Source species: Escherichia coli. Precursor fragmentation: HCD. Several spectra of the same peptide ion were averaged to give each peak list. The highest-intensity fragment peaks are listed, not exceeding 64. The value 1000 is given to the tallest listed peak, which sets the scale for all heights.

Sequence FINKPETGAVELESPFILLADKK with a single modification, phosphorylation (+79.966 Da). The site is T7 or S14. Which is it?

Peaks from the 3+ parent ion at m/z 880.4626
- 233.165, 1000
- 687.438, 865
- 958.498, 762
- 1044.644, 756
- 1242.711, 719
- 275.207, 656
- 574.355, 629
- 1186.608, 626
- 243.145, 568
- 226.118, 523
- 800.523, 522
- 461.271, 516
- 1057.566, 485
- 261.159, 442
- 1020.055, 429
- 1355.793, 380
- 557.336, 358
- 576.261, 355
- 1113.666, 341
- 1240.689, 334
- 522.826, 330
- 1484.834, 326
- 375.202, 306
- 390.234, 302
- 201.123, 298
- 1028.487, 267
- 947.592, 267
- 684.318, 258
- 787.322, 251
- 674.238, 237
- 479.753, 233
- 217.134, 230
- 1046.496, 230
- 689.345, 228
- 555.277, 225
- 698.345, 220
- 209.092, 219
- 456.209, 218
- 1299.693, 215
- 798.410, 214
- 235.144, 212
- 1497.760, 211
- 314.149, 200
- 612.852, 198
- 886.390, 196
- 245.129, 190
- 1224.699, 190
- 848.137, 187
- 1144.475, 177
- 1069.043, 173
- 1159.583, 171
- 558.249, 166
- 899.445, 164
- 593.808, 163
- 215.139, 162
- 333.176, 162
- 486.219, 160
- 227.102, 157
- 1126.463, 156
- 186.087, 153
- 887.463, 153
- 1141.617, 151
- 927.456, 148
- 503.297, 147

When tested against b9 at 958.498, b10 at 1057.566 and b11 at 1186.608, the placement at S14 holds and the placement at T7 does not. With the modification at S14, the peptide reads FINKPETGAVELES[Phospho]PFILLADKK.

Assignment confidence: 99%
Annotated peaks: 275.207 -> y2, 390.234 -> y3, 461.271 -> y4, 574.355 -> y5, 687.438 -> y6, 800.523 -> y7, 947.592 -> y8, 1044.644 -> y9, 522.826 -> y9++, 1069.043 -> y19++, 261.159 -> b2, 375.202 -> b3, 503.297 -> b4, 887.463 -> b8, 958.498 -> b9, 479.753 -> b9++, 1057.566 -> b10, 1186.608 -> b11, 593.808 -> b11++, 1299.693 -> b12, 1113.666 -> y10-H3PO4, 1242.711 -> y11-H3PO4, 1355.793 -> y12-H3PO4, 1484.834 -> y13-H3PO4, 1020.055 -> y19-H3PO4++, 1497.760 -> b14-H3PO4, 233.165 -> a2, 209.092 -> PE-H2O internal, 217.134 -> PF-CO internal, 227.102 -> PE internal, 243.145 -> NK internal, 245.129 -> PF internal, 456.209 -> PETGA internal, 555.277 -> PETGAV internal